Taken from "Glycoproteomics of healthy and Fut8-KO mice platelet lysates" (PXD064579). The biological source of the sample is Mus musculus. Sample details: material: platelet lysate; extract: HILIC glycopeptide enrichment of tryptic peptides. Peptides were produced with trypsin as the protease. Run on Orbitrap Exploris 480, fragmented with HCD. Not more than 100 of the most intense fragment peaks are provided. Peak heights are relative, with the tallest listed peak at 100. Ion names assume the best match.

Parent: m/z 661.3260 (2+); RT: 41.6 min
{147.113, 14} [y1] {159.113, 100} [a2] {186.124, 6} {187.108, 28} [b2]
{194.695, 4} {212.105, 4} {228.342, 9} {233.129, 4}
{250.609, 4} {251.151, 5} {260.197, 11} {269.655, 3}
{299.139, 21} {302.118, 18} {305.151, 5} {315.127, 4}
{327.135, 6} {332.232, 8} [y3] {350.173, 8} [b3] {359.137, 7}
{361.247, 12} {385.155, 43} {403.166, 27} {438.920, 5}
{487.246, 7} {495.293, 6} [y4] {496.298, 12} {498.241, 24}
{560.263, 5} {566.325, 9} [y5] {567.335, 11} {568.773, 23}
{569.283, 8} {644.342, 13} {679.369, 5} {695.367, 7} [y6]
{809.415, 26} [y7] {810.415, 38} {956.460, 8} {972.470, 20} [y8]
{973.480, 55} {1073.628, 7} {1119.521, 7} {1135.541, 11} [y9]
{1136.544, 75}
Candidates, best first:
- SVYYNEAYGKK, probability 0.99
Formula: C61H88N14O19 | Theoretical neutral mass: 1320.6350 Da | Mass error: +1.8 ppm | Cleavages seen: 8 of 10 | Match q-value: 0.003 | Organism: Mus musculus | Measured neutral mass: 1320.637 Da | Residues the ladder does not order: S1-V2, G9-K10